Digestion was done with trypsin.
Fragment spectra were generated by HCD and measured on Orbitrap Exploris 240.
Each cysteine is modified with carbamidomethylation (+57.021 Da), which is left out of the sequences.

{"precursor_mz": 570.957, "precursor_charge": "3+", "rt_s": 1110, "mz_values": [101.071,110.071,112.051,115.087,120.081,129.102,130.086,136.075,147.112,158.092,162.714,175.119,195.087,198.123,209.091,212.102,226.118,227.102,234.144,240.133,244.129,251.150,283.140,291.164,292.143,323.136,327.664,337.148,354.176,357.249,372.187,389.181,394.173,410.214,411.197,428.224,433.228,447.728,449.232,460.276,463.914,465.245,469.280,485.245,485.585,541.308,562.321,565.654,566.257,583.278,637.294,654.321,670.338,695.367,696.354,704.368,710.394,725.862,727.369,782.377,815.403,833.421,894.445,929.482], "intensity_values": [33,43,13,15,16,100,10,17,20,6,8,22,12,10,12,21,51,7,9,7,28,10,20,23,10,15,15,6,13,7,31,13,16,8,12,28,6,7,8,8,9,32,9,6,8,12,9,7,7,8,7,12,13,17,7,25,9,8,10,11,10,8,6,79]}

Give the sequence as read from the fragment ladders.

With m/z 570.957 and charge 3+, the precursor has a neutral mass of 1709.849 Da.

Start at 19.018 (water plus a proton) and follow the y series from the C-terminus:
y1 147.112: +128.094 = K
y2 234.144: +87.032 = S
y3 291.164: +57.020 = G
y4 428.224: +137.060 = H
y5 541.308: +113.084 = L/I
y6 704.368: +163.060 = Y
y8 929.482: +225.114 = maybe P + Q; order not shown
Spacing between the final y ion and MH+: 781.37 = residues not identified by this step

b ladder from the N-terminus, baseline proton = 1.007:
b2 244.129: +243.122 = maybe D + K, or R + S; order not shown
b3 372.187: +128.058 = Q
b5 583.278: +211.091 = maybe N + P; order not shown
b6 654.321: +71.043 = A
b7 782.377: +128.056 = Q

Together the steps give <gap 243.122>Q<gap 211.091>AQ<gap 225.114>YLHGSK, with each open stretch written as its mass. L stands for leucine or isoleucine, which have the same mass.

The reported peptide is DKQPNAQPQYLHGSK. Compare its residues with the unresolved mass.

DK accounts for the 243.122 gap (calc. 243.122).
PN accounts for the 211.091 gap (calc. 211.096).
PQ accounts for the 225.114 gap (calc. 225.111).
Whole peptide: calculated 1709.849 Da, measured 1709.849.

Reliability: 0.99
Marked peaks:
- 101.07: imm. Q
- 110.07: imm. H
- 129.10: y1-H2O
- 130.09: y1-NH3
- 136.08: imm. Y
- 147.11: y1
- 195.09: internal-HG
- 212.10: internal-PN
- 226.12: b2-H2O
- 227.10: b2-NH3
- 234.14: y2
- 244.13: b2
- 251.15: internal-LH
- 283.14: b5-H2O++
- 291.16: y3
- 292.14: b5++
- 327.66: b6++
- 354.18: b3-H2O
- 372.19: b3
- 389.18: internal-PQY
- 410.21: y4-H2O
- 411.20: y4-NH3
- 428.22: y4
- 465.25: y8++
- 541.31: y5
- 566.26: b5-NH3
- 583.28: b5
- 637.29: b6-NH3
- 654.32: b6
- 670.34: y12++
- 704.37: y6
- 725.86: y13-NH3++
- 782.38: b7
- 815.40: y7-NH3
- 929.48: y8